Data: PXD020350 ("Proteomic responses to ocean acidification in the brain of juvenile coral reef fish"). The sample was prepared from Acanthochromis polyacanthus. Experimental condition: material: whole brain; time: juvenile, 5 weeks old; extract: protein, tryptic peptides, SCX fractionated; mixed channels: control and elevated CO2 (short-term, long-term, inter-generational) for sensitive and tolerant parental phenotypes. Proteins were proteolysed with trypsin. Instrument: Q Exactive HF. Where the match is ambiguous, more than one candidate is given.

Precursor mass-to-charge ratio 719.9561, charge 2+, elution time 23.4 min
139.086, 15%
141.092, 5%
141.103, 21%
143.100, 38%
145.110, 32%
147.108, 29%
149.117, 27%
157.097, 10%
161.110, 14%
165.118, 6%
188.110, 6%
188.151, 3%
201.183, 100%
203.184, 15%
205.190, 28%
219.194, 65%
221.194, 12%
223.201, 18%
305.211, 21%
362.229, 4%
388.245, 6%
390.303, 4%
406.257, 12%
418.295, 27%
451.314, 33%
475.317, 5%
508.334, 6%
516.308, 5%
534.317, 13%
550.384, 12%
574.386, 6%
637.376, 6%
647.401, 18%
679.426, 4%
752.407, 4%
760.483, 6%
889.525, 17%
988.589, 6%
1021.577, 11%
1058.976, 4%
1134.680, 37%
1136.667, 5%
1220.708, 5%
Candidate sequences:
#1 (+304.21)-TQLLEVK(+304.21) [very strong, 98%]
Mods: an iTRAQ 8-plex tag on the N-terminus and an iTRAQ 8-plex tag on K7
Chemical formula: C51[13C]14H115N15[15N]2O18
Theoretical neutral mass: 1437.9016 Da
Backbone bonds with an ion: 6 of 6
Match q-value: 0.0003
Labelled peaks: 451.314 is y1; 550.384 is y2; 679.426 is y3; 406.257 is b1; 534.317 is b2; 647.401 is b3; 760.483 is b4; 889.525 is b5; 988.589 is b6; 388.245 is y4-NH3++; 516.308 is b2-H2O; 305.211 is whole tag